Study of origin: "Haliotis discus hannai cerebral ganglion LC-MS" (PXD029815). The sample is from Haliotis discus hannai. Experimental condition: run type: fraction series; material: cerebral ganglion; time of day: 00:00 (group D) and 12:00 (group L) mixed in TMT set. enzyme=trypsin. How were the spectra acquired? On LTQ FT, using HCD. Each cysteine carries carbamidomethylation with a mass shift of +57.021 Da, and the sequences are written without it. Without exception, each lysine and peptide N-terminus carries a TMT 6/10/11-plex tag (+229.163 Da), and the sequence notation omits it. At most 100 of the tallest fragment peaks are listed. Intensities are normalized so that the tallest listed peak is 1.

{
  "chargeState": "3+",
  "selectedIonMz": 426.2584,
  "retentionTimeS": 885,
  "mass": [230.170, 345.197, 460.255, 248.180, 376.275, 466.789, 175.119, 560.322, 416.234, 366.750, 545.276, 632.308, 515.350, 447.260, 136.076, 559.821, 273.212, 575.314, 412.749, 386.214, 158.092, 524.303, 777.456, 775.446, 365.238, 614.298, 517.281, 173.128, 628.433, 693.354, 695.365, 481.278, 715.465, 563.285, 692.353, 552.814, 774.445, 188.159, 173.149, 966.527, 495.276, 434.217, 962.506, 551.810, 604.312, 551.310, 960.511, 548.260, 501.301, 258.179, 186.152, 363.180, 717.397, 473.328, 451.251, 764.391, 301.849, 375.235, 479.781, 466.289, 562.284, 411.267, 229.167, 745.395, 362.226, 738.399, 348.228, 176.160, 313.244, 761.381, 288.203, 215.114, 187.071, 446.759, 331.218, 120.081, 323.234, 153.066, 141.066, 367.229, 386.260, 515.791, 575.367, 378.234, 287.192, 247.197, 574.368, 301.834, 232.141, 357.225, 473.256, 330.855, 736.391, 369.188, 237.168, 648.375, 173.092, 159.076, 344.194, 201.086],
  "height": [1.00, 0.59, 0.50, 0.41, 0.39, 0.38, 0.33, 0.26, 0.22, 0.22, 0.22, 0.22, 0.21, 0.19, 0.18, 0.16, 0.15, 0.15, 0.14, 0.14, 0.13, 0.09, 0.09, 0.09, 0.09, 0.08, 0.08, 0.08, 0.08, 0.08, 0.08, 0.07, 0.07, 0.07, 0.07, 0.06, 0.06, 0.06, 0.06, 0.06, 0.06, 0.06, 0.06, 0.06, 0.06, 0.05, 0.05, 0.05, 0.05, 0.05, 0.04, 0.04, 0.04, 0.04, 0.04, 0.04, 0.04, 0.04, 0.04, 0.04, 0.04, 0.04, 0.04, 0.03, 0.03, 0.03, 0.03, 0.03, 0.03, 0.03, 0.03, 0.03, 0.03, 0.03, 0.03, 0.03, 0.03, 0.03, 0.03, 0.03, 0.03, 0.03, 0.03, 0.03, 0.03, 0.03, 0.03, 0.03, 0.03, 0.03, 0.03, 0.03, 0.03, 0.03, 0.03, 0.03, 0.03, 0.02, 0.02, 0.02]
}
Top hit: N(deam)AESLRK (confidence 0.99)
Elemental formula: C49[13C]8H99N13[15N]2O17 | Monoisotopic mass: 1275.7552 Da | Mass error: -1.5 ppm | Share of listed intensity explained: 42% | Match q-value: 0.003 | Protein match: Paramyosin (A0A286QYA2) | Protein positions: 701-707 | Order not fixed by the main ion series: none
Assigned peaks: y1 +K at 376.28, y3^2 +LR at 323.23, y4^2 +S at 366.75, y6^2 +AE at 466.79, b1 +N(deam) at 345.20, b2 +A at 416.23, b3 +E at 545.28, b4 +S at 632.31, b5 +L at 745.40, b6^2 +R at 451.25, y2-NH3 at 515.35, y2-NH3^2 at 258.18, y3-NH3 at 628.43, y4-NH3 at 715.47, b4-H2O at 614.30, a3 at 517.28, a4 at 604.31, a5 at 717.40, int SLR at 357.23, intact tag at 230.17